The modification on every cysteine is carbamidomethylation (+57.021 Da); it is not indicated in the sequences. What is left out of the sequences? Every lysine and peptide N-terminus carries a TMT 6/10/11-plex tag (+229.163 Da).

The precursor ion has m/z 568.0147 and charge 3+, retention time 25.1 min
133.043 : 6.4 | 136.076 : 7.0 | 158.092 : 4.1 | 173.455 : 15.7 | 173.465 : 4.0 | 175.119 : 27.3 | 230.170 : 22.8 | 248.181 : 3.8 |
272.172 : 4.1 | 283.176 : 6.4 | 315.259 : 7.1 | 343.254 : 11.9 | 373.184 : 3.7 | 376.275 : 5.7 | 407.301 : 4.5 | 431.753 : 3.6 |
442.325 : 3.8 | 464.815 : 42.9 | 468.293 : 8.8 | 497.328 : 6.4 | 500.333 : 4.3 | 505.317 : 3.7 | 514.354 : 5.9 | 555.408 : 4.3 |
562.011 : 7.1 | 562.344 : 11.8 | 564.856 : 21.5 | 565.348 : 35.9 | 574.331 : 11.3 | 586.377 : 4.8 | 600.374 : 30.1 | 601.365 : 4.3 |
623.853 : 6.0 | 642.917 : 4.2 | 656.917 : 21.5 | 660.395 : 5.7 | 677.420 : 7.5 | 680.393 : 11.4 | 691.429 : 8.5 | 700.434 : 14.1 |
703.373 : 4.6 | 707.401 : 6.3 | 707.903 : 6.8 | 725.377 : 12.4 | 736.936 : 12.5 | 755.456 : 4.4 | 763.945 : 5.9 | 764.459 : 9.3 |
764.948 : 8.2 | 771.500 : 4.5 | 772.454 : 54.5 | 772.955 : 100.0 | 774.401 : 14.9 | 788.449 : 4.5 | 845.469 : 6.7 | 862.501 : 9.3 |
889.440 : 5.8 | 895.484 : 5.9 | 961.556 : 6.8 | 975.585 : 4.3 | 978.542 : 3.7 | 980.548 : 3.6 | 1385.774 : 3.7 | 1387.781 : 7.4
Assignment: LLKDAEALSQR (confidence 99%)
Mods: only the fixed ones
Molecular formula: C69[13C]8H134N18[15N]2O22
Monoisotopic mass: 1701.0191 Da
Mass error: +1.9 ppm
From protein: Myosin-10 (MYH10, P35580)
Location: 1397-1407
Taxon: Homo sapiens
What each peak is: 175.119: y(1); 574.331: y(5); 703.373: y(6); 889.440: y(8); 623.853: y(9)(2+); 680.393: y(10)(2+); 343.254: b(1); 407.301: b(3)(2+); 464.815: b(4)(2+); 500.333: b(5)(2+); 564.856: b(6)(2+); 600.374: b(7)(2+); 656.917: b(8)(2+); 700.434: b(9)(2+); 764.459: b(10)(2+); 158.092: y(1)-NH3; 373.184: y(3)-NH3; 691.429: b(9)-H2O(2+); 755.456: b(10)-H2O(2+); 315.259: a(1); 562.011: prec-H2O(3+); 562.344: prec-NH3(3+); 586.377: internal LKD; 230.170: cleaved tag

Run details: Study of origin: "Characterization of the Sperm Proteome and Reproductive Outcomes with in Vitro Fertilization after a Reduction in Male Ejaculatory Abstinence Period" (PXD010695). The material is from Homo sapiens. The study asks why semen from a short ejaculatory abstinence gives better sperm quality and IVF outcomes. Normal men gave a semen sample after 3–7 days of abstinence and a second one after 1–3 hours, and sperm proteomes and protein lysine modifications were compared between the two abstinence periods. Sample conditions: material: sperm from semen; clinical group: normal. The digestion used trypsin. These are HCD spectra acquired on Orbitrap Fusion.